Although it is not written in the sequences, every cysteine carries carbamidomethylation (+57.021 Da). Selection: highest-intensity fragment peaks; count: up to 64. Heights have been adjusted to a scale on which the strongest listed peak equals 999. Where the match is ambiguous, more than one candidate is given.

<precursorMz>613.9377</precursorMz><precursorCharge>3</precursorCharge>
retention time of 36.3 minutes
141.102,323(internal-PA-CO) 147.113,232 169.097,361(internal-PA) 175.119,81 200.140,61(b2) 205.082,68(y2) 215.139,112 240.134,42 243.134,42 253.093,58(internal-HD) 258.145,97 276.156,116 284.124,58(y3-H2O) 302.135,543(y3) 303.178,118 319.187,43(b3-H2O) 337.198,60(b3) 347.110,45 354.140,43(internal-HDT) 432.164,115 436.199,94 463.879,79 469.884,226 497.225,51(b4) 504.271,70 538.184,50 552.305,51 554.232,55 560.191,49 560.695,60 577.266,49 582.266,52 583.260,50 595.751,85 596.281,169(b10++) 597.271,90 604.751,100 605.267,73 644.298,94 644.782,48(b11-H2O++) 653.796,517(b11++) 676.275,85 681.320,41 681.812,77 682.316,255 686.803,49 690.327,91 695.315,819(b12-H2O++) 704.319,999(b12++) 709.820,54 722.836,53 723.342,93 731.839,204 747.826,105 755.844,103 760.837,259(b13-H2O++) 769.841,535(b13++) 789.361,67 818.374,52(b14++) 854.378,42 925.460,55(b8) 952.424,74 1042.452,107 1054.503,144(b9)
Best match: KAHCLSEVEHDTMPAD (99%)
Modifications: only the fixed ones
Formula: C75H118N22O28S2
Calculated monoisotopic mass: 1838.7927 Da
Matched intensity: 58%
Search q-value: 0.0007
Source protein: Albumin (Alb, P07724)
Species: Mus musculus
Termini: one end was not made by the enzyme
Order taken from the database: K1-A2, L5-V8, A15-D16

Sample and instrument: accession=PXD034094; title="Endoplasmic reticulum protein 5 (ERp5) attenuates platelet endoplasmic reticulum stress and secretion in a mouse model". Material from Mus musculus was analysed. The study asks how loss of the intracellular protein disulphide isomerase ERp5 (Pdia6) affects platelet ER stress and secretion, using mice with a platelet-specific ERp5 knockout (Pf4Cre+/ERp5fl/fl) and wild-type controls. Platelet lysates and thrombin-activated releasates were profiled by label-free proteomics. The sample was digested using trypsin. Tandem mass spectra were obtained on Q Exactive HF by means of HCD fragmentation.